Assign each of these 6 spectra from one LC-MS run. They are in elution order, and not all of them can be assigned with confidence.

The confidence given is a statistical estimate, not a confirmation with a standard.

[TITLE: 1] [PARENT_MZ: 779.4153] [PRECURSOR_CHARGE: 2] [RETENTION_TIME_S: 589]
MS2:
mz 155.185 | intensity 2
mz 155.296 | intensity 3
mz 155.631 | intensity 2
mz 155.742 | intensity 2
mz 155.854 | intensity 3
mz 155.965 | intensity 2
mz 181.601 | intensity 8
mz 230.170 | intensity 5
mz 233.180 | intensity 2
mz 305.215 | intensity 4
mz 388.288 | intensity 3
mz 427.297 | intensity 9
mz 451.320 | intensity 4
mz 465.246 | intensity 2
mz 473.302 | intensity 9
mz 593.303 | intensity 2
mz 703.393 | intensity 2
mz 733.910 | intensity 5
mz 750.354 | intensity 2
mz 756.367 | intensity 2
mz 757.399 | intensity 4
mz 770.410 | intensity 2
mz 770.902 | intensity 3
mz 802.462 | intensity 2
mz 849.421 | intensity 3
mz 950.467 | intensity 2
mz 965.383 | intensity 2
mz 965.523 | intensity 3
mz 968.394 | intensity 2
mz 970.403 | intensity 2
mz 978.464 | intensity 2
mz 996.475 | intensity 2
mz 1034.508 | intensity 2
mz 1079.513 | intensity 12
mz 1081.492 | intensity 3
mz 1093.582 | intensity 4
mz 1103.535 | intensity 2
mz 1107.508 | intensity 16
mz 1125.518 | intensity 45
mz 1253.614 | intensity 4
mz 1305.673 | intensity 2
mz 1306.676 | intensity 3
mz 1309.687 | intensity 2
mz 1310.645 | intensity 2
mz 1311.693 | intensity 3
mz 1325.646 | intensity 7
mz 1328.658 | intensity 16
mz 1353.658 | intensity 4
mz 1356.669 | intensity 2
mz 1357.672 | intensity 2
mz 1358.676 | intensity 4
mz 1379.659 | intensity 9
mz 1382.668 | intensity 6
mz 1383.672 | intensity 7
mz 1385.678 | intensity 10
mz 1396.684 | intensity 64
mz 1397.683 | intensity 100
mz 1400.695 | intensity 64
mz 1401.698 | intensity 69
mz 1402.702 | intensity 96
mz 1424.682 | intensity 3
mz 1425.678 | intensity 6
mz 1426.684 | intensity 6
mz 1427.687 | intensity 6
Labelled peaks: tag ion 305.22 | y1 451.32 | b1 465.25 | b2 593.30 | y3 703.39 | b3 756.37 | p-H2O²⁺ 770.41 | p-NH3²⁺ 770.90 | y4 802.46 | y5 965.52 | a6 1079.51 | y6 1093.58 | b6 1107.51
What it could be:
1. [+304.2071]-C[+57.0215]QYVTEK[+304.2071] plus a sodium ion in place of a proton (+21.982 Da), site not determined | possible, 40%
Observed mass: 1556.816 Da

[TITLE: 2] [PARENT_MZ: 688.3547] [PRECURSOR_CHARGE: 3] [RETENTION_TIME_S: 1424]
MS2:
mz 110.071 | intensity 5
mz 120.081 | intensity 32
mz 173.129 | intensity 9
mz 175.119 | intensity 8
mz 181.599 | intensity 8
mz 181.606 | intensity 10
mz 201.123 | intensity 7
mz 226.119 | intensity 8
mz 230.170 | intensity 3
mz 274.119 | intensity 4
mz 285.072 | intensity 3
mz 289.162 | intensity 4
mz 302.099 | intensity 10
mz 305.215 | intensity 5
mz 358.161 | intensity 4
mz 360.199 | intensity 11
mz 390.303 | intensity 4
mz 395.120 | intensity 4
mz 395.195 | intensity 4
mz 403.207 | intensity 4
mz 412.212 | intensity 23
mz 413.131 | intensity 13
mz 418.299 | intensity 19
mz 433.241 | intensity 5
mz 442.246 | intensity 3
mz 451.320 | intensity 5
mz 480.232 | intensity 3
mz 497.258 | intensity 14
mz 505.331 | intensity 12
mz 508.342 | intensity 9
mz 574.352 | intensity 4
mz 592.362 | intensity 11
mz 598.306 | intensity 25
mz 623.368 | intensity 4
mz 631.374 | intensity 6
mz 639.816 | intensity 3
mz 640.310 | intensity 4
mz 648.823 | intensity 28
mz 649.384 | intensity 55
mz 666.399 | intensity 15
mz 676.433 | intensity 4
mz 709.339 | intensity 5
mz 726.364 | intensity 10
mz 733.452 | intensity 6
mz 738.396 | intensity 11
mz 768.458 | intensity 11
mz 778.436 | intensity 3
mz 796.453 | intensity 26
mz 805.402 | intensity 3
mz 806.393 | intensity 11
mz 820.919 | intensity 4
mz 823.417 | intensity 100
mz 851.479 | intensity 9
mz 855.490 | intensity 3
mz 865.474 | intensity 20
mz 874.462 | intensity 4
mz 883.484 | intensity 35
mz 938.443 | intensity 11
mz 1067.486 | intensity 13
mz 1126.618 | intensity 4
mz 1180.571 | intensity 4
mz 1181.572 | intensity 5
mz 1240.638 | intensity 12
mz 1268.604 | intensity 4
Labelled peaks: imm H 110.07 | imm F 120.08 | internal-SL-CO 173.13 | y1 175.12 | internal-SL 201.12 | internal-PQ 226.12 | y2 289.16 | tag ion 305.22 | internal-LED 358.16 | y3 360.20 | a1 390.30 | y7-H2O²⁺ 403.21 | y7²⁺ 412.21 | b1 418.30 | y4-NH3 480.23 | y4 497.26 | b2 505.33 | b3-H2O 574.35 | b3 592.36 | y5 598.31 | b4-H2O 631.37 | b4 649.38 | y6-NH3 709.34 | y6 726.36 | a5 768.46 | b5-H2O 778.44 | b5 796.45 | y7-H2O 805.40 | y7-NH3 806.39 | y7 823.42 | a6 855.49 | b6-H2O 865.47 | b6 883.48 | y8 938.44 | y9 1067.49 | y10 1180.57 | y10 iso1 1181.57 | b9 1240.64
What it could be:
1. [+304.2071]-LSSGFSLEDPQTHANR | confident, 99%
Observed mass: 2062.042 Da
Specificity: one end was not made by the enzyme

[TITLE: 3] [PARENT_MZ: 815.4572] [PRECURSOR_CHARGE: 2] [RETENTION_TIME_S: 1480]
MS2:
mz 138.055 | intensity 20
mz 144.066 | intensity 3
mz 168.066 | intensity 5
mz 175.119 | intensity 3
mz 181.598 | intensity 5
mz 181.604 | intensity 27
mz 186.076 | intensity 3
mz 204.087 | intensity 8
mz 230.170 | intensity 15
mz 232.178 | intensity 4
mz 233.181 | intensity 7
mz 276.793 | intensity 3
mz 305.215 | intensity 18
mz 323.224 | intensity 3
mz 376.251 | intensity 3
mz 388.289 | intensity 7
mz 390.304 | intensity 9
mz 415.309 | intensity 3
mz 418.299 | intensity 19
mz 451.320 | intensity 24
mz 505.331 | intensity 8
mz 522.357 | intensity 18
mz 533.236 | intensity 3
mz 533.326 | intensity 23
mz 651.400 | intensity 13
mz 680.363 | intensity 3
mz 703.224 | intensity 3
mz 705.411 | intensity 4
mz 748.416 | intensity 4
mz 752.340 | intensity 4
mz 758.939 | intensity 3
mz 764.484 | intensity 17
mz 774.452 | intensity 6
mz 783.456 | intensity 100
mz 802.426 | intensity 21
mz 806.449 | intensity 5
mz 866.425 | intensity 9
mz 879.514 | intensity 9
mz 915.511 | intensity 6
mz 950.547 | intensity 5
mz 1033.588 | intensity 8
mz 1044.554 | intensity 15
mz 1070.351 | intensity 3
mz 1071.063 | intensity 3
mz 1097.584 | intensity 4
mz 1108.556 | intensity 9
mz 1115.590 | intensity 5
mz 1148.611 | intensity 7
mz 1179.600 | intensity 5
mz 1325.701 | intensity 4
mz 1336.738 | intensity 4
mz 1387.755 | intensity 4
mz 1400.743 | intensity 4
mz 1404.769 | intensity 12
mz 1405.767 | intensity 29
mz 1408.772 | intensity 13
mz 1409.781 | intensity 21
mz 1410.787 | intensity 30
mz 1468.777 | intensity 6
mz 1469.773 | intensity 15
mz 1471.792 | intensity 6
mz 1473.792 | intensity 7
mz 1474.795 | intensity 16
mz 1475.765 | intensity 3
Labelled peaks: tag ion 305.22 | a1 390.30 | b1 418.30 | y1 451.32 | a2 505.33 | y2 522.36 | b2 533.33 | y3 651.40 | b3 680.36 | y4 764.48 | p-CH4SO²⁺ 783.46 | b5-CH4SO 802.43 | p-H2O²⁺ 806.45 | b5 866.43 | y5 879.51 | b6-CH4SO 915.51 | y6 950.55 | y7-CH4SO 1033.59 | b7-CH4SO 1044.55 | y7 1097.58 | b7 1108.56 | b8-CH4SO 1115.59 | y8-CH4SO 1148.61 | b8 1179.60
What it could be:
1. [+304.2071]-LDM[+15.9949]ADLEAK[+304.2071] | confident, 99%
Observed mass: 1628.900 Da
Specificity: one end was not made by the enzyme

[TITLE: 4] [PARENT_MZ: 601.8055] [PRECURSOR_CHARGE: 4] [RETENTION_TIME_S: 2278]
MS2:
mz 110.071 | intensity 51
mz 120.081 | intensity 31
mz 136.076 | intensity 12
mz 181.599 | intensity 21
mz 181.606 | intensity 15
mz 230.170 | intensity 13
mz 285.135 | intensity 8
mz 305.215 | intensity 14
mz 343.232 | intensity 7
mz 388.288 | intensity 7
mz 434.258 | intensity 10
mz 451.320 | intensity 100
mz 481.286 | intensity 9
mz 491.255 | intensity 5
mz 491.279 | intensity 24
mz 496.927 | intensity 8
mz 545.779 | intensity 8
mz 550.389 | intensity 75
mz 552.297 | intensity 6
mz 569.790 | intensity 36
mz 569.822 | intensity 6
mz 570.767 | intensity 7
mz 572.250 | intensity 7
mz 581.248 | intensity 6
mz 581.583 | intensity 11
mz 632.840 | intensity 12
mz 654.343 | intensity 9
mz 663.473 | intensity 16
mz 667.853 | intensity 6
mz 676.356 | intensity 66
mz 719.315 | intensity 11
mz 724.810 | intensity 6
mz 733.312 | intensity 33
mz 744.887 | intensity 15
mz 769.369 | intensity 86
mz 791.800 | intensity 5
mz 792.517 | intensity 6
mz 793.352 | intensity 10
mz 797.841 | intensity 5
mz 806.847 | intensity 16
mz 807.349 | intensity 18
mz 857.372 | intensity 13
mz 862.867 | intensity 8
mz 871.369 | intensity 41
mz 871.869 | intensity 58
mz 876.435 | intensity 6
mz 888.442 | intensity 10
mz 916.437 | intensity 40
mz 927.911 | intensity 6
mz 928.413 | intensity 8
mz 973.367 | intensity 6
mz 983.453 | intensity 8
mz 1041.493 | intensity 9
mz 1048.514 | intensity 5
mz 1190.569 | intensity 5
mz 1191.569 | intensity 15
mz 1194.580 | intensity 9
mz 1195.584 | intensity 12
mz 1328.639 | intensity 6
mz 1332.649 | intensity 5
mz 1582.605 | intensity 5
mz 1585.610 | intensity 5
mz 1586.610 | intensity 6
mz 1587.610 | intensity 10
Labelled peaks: imm H 110.07 | imm F 120.08 | imm Y 136.08 | internal-FH 285.14 | tag ion 305.22 | b1 434.26 | y1 451.32 | b2 491.28 | y10³⁺ 496.93 | y2 550.39 | b7²⁺ 570.77 | y8²⁺ 632.84 | b3 654.34 | y3 663.47 | y9²⁺ 676.36 | b10²⁺ 733.31 | y10²⁺ 744.89 | b4 769.37 | y4 792.52 | b11-H2O²⁺ 797.84 | b11²⁺ 806.85 | b11²⁺ iso1 807.35 | b12²⁺ 871.37 | b12²⁺ iso1 871.87 | a5 888.44 | b5 916.44 | b13²⁺ 927.91 | b13²⁺ iso1 928.41
What it could be:
1. [+304.2071]-EGYDFHSSSEFEIVK[+304.2071] + a sodium ion in place of a proton (+21.982 Da) (site open) | probable, 90%
Observed mass: 2403.193 Da

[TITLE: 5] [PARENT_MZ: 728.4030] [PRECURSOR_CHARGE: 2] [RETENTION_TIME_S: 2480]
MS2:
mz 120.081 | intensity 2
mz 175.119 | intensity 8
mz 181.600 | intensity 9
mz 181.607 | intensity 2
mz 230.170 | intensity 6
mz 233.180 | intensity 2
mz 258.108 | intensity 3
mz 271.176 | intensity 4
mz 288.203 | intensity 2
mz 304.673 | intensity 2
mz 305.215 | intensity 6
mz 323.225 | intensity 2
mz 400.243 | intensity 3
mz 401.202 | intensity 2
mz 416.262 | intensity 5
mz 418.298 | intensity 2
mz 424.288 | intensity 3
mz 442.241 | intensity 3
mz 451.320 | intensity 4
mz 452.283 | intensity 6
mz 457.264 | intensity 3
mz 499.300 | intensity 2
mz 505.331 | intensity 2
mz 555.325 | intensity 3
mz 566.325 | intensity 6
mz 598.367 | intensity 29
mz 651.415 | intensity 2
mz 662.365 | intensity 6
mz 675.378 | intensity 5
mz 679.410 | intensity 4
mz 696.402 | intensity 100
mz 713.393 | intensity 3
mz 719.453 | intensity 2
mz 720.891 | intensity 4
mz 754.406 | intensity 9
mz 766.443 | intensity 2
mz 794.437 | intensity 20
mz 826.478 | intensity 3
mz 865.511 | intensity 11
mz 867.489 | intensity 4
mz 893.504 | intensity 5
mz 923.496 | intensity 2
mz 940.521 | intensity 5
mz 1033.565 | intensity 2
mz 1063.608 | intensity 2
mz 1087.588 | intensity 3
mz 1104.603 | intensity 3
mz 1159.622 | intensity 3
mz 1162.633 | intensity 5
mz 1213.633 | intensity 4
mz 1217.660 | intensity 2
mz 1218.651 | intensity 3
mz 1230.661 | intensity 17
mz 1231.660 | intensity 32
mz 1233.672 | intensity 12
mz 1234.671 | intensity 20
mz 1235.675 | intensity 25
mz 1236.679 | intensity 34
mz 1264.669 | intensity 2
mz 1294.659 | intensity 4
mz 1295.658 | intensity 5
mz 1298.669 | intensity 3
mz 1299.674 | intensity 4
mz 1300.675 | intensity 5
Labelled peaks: imm F 120.08 | y1 175.12 | y2-NH3 271.18 | y2 288.20 | tag ion 305.22 | y4 416.26 | a1 424.29 | b1 452.28 | y5-CH4SO 499.30 | b2 566.33 | y6-CH4SO 598.37 | a3 651.42 | y6 662.37 | b3 679.41 | p-CH4SO²⁺ 696.40 | y7-CH4SO 713.39 | a4 766.44 | b4 794.44 | y8-CH4SO 826.48 | a5 865.51 | b5 893.50 | y9-CH4SO 940.52 | b7-CH4SO 1033.57 | b8-CH4SO 1104.60
What it could be:
1. [+304.2071]-FNLDVM[+15.9949]GAIR | probable, 90%
Observed mass: 1454.791 Da
Specificity: one end was not made by the enzyme

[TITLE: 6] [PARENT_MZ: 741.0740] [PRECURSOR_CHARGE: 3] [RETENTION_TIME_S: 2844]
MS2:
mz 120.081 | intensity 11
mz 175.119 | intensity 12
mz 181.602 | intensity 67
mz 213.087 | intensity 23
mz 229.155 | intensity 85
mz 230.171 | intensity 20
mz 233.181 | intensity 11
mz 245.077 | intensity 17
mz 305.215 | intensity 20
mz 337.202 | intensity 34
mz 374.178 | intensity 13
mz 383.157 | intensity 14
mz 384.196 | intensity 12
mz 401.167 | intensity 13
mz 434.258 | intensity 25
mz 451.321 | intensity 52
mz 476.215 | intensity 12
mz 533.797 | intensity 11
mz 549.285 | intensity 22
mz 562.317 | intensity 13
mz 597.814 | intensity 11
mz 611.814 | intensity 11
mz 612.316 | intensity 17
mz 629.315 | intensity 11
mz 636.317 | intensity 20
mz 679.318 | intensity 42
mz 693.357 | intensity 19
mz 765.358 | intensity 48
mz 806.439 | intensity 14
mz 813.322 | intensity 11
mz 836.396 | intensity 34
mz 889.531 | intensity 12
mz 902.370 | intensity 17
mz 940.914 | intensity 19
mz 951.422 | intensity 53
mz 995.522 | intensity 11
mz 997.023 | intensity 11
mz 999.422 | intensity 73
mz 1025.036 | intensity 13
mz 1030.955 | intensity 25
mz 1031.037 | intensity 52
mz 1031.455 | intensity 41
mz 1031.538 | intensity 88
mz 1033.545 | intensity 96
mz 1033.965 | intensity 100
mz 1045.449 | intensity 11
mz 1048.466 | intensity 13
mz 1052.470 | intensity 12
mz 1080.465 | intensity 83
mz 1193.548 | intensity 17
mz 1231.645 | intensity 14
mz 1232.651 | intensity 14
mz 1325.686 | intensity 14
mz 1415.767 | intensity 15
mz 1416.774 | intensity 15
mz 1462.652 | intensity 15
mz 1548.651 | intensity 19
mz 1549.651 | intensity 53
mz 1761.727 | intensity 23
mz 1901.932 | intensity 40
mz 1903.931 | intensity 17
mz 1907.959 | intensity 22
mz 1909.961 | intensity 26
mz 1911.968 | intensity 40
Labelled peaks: tag ion 305.22 | b1 434.26 | y1 451.32 | b2 562.32 | b3 693.36 | b4 806.44 | y8 1231.65 | y8 iso1 1232.65 | y10 1415.77 | y10 iso1 1416.77
What it could be:
1. [+304.2071]-EQMIALTEANETLK[+304.2071] plus a sodium ion in place of a proton (+21.982 Da), site not determined | possible, 40%
Observed mass: 2220.200 Da

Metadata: Sample source (organism): Mus musculus. Recorded for this sample: multiplex: pooled TMTpro-16plex channels of mixed experimental conditions. The peptides come from proteins digested with trypsin. Measured on Orbitrap Eclipse (HCD).